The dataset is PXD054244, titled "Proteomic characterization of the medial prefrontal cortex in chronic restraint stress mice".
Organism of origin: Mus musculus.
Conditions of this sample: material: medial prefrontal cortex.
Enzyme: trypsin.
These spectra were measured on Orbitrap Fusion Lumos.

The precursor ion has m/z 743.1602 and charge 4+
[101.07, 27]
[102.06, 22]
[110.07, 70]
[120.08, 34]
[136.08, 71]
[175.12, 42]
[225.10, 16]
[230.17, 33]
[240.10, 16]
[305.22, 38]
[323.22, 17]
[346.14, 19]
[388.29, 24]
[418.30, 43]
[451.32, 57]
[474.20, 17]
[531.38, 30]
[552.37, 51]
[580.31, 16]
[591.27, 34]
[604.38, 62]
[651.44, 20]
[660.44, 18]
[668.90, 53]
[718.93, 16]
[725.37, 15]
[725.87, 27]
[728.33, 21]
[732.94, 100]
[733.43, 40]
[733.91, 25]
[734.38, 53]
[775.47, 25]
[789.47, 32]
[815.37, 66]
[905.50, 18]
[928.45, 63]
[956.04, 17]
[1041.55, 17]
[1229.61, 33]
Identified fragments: 175.12 is y1; 591.27 is y4; 728.33 is y5; 815.37 is y6; 928.45 is y7; 1229.61 is y10; 418.30 is b1; 531.38 is b2; 660.44 is b3; 775.47 is b4; 604.38 is b5++; 668.90 is b6++; 732.94 is b7++; 789.47 is b8++; 956.04 is b11-H2O++; 225.10 is SH internal; 101.07 is imm(Q); 102.06 is imm(E); 110.07 is imm(H); 136.08 is imm(Y); 305.22 is whole tag
Peptide call: (tmtpro)-LLEDK(tmtpro)EQLYSTILSHQC(cam)QR (99%)
Modified residues: a TMTpro tag on the N-terminus, a TMTpro tag on K5 and carbamidomethylation on C17 | Share of listed intensity explained: 63% | Bond coverage: 14 of 18 | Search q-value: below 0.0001 | Observed mass: 2968.612 Da